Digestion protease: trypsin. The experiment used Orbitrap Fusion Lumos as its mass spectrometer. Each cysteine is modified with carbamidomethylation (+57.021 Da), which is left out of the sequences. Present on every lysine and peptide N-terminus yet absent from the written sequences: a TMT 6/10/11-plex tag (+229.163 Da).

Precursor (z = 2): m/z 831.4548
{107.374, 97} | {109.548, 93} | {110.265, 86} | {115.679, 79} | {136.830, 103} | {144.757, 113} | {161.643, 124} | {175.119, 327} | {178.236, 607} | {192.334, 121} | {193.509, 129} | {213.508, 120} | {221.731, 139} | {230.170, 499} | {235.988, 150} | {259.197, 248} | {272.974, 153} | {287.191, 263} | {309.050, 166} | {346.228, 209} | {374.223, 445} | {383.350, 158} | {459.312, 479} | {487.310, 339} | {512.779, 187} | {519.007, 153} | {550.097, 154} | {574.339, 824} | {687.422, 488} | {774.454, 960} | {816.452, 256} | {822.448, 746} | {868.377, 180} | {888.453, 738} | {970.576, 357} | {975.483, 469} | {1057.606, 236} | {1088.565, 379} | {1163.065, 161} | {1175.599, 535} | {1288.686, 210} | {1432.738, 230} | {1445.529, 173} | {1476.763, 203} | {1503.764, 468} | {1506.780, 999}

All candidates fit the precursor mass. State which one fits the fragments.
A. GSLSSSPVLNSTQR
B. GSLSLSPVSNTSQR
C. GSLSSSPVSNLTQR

B: GSLSLSPVSNTSQR. Matching the b and y ions to the spectrum gives 9 for A, 14 for B and 8 for C.

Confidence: 99%
Fragment matches:
- 175.119: y1
- 230.170: cleaved tag
- 259.197: a1
- 287.191: b1
- 346.228: a2
- 374.223: b2
- 459.312: a3
- 487.310: b3
- 574.339: b4
- 687.422: b5
- 774.454: b6
- 822.448: precursor-H2O++
- 888.453: y8
- 970.576: b8
- 975.483: y9
- 1057.606: b9
- 1088.565: y10
- 1175.599: y11
- 1288.686: y12